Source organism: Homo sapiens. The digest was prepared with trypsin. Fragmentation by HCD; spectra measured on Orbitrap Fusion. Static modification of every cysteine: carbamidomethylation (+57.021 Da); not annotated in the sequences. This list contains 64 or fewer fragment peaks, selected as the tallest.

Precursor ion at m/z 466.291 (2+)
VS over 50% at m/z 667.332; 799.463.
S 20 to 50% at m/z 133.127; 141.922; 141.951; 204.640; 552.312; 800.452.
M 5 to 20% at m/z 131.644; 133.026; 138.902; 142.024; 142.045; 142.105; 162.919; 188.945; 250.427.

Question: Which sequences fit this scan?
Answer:
1. K(+4)K(+4)DELER(+6) | confident

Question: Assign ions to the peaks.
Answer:
y4	552.312
y5	667.332
y6	799.463

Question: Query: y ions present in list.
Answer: y4, y5 and y6.